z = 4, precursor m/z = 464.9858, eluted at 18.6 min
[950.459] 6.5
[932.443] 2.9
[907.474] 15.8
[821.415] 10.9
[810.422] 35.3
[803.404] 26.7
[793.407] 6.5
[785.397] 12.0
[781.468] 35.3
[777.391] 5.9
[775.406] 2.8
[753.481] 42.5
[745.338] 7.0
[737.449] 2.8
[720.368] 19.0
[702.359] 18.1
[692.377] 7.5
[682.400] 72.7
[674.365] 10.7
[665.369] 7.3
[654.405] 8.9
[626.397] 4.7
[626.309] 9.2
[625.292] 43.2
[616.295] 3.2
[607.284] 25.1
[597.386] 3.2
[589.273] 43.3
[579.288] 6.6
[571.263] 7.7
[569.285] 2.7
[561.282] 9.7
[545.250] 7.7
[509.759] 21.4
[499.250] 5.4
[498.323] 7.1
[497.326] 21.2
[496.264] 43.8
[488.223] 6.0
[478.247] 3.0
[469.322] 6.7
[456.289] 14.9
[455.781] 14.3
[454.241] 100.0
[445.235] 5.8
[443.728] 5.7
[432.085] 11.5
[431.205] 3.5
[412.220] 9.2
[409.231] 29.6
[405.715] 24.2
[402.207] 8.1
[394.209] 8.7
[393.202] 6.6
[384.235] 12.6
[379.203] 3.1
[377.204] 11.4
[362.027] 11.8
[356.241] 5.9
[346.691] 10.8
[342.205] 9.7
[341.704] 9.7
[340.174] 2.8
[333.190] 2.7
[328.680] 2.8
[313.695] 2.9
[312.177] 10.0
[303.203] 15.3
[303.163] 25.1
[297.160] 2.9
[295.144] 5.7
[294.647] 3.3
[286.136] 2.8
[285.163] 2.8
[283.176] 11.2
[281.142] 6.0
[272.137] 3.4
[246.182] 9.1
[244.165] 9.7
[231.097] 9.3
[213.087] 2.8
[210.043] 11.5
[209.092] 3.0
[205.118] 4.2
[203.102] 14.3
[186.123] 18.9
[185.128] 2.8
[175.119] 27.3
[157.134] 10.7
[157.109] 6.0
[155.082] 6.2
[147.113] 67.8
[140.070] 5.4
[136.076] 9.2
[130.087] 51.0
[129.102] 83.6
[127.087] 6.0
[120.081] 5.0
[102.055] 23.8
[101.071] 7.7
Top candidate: EYRGTLTEPGKESPHR
Match confidence: 99%
Alternatives: n/a
Mods: none
Calculated mass: 1855.9177 Da
Intensity explained: 42%
Bonds covered: 10 of 15
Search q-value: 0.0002
From protein: Glutamine--tRNA ligase (glnS, Q188C8)
Location: 130-145
Measured neutral mass: 1855.914 Da
Stretches of unproven order: E1-T5, K11-E12
Fragment assignments: a1 = 102.06; Y immonium = 136.08; y1-H2O = 157.11; y1 = 175.12; y3^2 = 205.12; int PGK = 283.18; y8^3 = 303.16; y2 = 312.18; y6^2 = 377.20; b7-H2O^2 = 402.21; y7^2 = 405.72; y3 = 409.23; int EPGK = 412.22; b3-H2O = 431.21; y8-H2O^2 = 445.24; y8^2 = 454.24; b4-H2O = 488.22; y4 = 496.26; int PGKES = 499.25; y9-H2O^2 = 509.76; y10^2 = 569.29; a5 = 579.29; b5-H2O = 589.27; b5 = 607.28; a6 = 692.38; b6-H2O = 702.36; b6 = 720.37; b7-H2O = 803.40; y7 = 810.42; b7 = 821.42; y8 = 907.47; b8-H2O = 932.44; b8 = 950.46
Likely interfering peptide: RQVLQGVK, charge 2, m/z 464.29; its peaks: y1 = 147.11; y2 = 246.18; y3 = 303.20; b3 = 384.24; b6 = 682.40; b7 = 781.47

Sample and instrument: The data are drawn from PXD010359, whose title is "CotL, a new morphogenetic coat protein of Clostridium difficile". The sample comes from Clostridioides difficile 630. Sample conditions: strain: 630; material: spores; extract: total spore proteins, urea 8 M. Peptides were produced with trypsin as the protease. For these measurements the instrument was Q Exactive HF and fragmentation was done by HCD.